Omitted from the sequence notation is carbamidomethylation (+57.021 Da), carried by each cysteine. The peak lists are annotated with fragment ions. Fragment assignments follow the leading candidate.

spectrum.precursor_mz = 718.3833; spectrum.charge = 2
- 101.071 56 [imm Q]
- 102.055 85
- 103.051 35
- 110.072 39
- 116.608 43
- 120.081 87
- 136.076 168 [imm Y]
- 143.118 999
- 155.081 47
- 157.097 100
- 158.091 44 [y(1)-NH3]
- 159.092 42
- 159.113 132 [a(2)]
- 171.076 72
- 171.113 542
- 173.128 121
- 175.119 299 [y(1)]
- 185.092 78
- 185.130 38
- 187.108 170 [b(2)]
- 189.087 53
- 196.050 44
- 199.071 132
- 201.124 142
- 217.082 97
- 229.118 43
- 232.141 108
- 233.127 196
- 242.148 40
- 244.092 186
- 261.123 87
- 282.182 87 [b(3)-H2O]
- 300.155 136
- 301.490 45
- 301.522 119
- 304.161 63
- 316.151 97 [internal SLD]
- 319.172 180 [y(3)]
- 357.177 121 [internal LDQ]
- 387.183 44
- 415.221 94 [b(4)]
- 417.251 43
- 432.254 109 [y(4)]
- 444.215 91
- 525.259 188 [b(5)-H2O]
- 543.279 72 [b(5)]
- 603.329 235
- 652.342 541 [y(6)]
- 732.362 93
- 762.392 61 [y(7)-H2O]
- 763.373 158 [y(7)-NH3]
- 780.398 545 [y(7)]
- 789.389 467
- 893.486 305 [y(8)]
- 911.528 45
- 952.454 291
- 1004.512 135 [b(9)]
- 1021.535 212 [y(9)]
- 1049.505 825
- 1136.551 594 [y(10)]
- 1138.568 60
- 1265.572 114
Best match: VSLDQIQGYLGSR
P(correct): 0.99
Modified residues: none
Error: +3.7 ppm
Share of listed intensity explained: 42%
Cleavages seen: 9 of 12
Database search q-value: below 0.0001
Organism: Streptomyces peucetius

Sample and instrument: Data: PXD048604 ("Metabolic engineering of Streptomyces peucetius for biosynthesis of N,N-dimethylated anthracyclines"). The specimen is from Streptomyces peucetius subsp. caesius. Cleaved with trypsin. Fragmentation was carried out by HCD, with Q Exactive HF as the instrument.